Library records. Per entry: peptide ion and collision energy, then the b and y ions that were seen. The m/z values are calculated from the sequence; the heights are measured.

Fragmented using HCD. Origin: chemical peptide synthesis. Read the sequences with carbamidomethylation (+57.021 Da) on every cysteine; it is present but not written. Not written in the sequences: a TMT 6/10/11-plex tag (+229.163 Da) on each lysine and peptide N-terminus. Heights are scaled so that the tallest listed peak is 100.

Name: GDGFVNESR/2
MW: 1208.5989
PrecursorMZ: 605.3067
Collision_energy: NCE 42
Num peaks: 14
175.12 67 y1+
262.15 81 y2+
287.19 8 b1+
391.19 5 y3+
402.22 32 b2+
459.24 25 b3+
505.24 5 y4+
604.30 6 y5+
606.31 100 b4+
705.38 23 b5+
808.39 44 y7+
819.42 19 b6+
923.42 4 y8+
948.46 6 b7+

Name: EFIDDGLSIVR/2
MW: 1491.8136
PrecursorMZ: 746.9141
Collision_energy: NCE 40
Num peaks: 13
175.12 52 y1+
274.19 9 y2+
387.27 5 y3+
474.30 5 y4+
619.37 12 b3+
644.41 100 y6+
734.39 26 b4+
759.44 42 y7+
849.42 33 b5+
874.46 7 y8+
906.44 34 b6+
1019.52 12 b7+
1106.56 18 b8+

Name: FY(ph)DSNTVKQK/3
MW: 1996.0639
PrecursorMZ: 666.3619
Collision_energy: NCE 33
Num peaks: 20
376.28 22 y1+
377.24 10 b1+
431.30 25 y3++
480.83 16 y4++
504.33 19 y2+
531.36 15 y5++
588.38 7 y6++
620.27 3 b2+
631.90 100 y7++
689.41 4 y8++
735.30 40 b3+
747.38 14 b8++
810.92 8 y9++
811.41 10 b9++
822.33 2 b4+
861.59 7 y3+
936.37 4 b5+
960.66 1 y4+
1037.42 2 b6+
1136.49 2 b7+

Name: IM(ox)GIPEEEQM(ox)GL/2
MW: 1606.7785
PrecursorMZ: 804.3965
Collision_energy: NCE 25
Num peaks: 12
189.12 2 y2+
336.16 25 y3+
343.25 2 b1+
464.22 8 y4+
490.29 3 b2+
547.31 2 b3+
660.40 100 b4+
886.49 12 b6+
948.40 20 y8+
1015.53 17 b7+
1144.58 19 b8+
1272.63 19 b9+

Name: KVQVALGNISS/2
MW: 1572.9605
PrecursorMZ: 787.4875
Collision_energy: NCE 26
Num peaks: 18
193.08 2 y2+
306.17 1 y3+
492.83 17 b5++
549.38 24 b6++
577.89 16 b7++
587.43 3 b1+
590.31 2 y6+
634.91 100 b8++
661.35 2 y7+
686.50 2 b2+
691.45 81 b9++
734.97 39 b10++
814.56 3 b3+
913.62 5 b4+
984.66 6 b5+
1097.74 5 b6+
1154.77 2 b7+
1268.81 3 b8+

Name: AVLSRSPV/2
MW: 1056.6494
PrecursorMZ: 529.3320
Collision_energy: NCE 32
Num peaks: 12
215.14 82 y2+
301.21 21 b1+
302.17 20 y3+
378.75 100 b5++
400.28 30 b2+
422.27 85 b6++
470.79 11 b7++
513.36 22 b3+
545.30 8 y5+
600.39 15 b4+
658.39 28 y6+
757.46 31 y7+

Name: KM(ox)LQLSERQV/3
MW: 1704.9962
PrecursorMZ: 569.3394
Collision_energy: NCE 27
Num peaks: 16
118.09 11 y1+
246.14 19 y2+
294.22 31 b1++
367.74 33 b2++
402.25 52 y3+
424.28 44 b3++
488.31 100 b4++
544.85 65 b5++
588.36 31 b6++
618.32 33 y5+
652.89 76 b7++
730.94 24 b8++
731.40 39 y6+
859.46 22 y7+
972.55 9 y8+
1119.58 7 y9+

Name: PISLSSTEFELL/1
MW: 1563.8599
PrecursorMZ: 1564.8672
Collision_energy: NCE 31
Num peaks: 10
440.31 61 b2+
527.34 67 b3+
640.42 72 b4+
727.46 67 b5+
814.49 24 b6+
915.53 36 b7+
1044.58 98 b8+
1191.65 49 b9+
1320.69 100 b10+
1433.77 46 b11+

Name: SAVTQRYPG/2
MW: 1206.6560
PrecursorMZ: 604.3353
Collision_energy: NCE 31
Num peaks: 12
173.09 44 y2+
317.20 12 b1+
336.16 13 y3+
388.24 7 b2+
436.76 100 b6++
487.31 27 b3+
518.29 53 b7++
566.82 8 b8++
588.36 11 b4+
721.36 14 y6+
820.43 10 y7+
891.47 13 y8+